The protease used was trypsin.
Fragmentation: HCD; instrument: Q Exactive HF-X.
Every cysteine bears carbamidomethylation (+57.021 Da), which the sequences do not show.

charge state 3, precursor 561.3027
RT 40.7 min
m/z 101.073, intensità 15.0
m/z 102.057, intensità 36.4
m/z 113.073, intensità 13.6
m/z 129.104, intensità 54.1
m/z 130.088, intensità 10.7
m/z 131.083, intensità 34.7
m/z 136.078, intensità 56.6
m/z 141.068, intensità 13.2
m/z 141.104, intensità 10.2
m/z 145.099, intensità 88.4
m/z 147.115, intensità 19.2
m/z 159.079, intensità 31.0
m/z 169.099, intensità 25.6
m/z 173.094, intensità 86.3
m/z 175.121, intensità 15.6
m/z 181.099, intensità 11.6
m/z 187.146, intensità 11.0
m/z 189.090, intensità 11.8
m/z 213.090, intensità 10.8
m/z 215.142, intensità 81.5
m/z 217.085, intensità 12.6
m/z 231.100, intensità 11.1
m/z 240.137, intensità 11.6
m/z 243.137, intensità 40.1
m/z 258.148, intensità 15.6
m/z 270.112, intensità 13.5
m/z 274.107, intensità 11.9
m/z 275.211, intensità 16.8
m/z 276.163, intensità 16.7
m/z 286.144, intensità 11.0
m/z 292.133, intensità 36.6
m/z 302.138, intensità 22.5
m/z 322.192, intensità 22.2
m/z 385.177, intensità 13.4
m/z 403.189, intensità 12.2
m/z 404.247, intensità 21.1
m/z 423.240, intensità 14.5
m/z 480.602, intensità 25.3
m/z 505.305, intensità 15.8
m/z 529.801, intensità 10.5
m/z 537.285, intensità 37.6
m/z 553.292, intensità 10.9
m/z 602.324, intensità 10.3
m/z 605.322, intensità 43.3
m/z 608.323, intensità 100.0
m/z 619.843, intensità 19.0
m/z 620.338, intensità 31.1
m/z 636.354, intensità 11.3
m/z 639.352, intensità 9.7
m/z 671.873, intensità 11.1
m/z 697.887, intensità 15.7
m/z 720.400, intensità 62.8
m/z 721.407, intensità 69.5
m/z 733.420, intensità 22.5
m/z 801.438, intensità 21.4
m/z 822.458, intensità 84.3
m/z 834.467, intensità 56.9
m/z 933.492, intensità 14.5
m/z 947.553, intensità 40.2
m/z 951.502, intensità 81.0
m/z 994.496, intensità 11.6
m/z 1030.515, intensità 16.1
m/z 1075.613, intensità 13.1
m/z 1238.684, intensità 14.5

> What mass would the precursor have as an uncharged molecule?
1680.886 Da, obtained as 3 × (m/z − 1.00728).

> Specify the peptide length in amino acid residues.
15 amino acid residues.

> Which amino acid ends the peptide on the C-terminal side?
It is lysine (K).

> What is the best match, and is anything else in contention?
{"ASEGVYQITLDTEKK": "confident"}

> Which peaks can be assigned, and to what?
  101.073 imm Q
  102.057 imm E
  129.104 y1-H2O
  130.088 y1-NH3
  131.083 a2
  136.078 imm Y
  141.068 b2-H2O
  147.115 y1
  159.079 b2
  270.112 b3-H2O
  274.107 SEG internal
  275.211 y2
  286.144 EGV internal
  505.305 y4
  529.801 y9-NH3^2
  602.324 y5-H2O
  619.843 y10^2
  620.338 y5
  697.887 y12^2
  733.420 y6
  834.467 y7
  947.553 y8
  1075.613 y9
  1238.684 y10